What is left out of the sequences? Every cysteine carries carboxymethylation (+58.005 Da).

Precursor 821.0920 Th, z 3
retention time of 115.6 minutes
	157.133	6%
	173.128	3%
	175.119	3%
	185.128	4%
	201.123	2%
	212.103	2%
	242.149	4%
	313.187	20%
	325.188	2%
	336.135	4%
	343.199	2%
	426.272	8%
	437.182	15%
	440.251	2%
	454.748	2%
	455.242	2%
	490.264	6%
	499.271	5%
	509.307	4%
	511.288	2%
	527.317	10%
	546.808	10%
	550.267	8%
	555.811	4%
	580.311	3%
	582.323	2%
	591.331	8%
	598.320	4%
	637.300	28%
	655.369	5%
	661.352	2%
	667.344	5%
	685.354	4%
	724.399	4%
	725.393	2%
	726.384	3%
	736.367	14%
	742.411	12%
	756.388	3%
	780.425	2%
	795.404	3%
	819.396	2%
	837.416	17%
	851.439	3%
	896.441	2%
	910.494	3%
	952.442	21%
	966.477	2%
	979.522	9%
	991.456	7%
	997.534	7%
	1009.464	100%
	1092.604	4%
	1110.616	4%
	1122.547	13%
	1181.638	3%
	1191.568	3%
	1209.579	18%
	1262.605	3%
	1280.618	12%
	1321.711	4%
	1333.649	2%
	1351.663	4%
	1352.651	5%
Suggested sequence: AIQLTQSPASLAASLGDTVSITCR
Chance of being right: 99%
Next best: none close
Bonds covered: 20 of 23
Observed mass: 2460.254 Da
Stretches of unproven order: A1-I2, Q6-S7, P8-A9
Fragment annotation: 175.119 y(1)+ +R, 336.135 y(2)+ +C, 437.182 y(3)+ +T, 550.267 y(4)+ +I, 637.300 y(5)+ +S, 736.367 y(6)+ +V, 837.416 y(7)+ +T, 952.442 y(8)+ +D, 1009.464 y(9)+ +G, 1122.547 y(10)+ +L, 1209.579 y(11)+ +S, 1280.618 y(12)+ +A, 1351.663 y(13)+ +A, 185.128 b(2)+ +AI, 313.187 b(3)+ +Q, 426.272 b(4)+ +L, 527.317 b(5)+ +T, 742.411 b(7)+ +QS, 910.494 b(9)+ +PA, 997.534 b(10)+ +S, 1110.616 b(11)+ +L, 991.456 y(9)-H2O+, 1191.568 y(11)-H2O+, 1262.605 y(12)-H2O+, 1333.649 y(13)-H2O+, 509.307 b(5)-H2O+, 724.399 b(7)-H2O+, 979.522 b(10)-H2O+, 1092.604 b(11)-H2O+, 1321.711 b(14)-H2O+, 157.133 a(2)+, 173.128 int SL-CO, 201.123 int SL, 242.149 int IQ, 325.188 int QLT-H2O, 343.199 int QLT, 440.251 int PASLA, 511.288 int PASLAA

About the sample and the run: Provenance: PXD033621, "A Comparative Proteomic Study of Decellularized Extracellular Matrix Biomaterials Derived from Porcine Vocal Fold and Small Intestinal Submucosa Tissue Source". Species sampled: Sus scrofa. Experimental condition: material: vocal fold; treatment: native (not decellularized). Protein cleavage by trypsin. For these measurements the instrument was Orbitrap Fusion.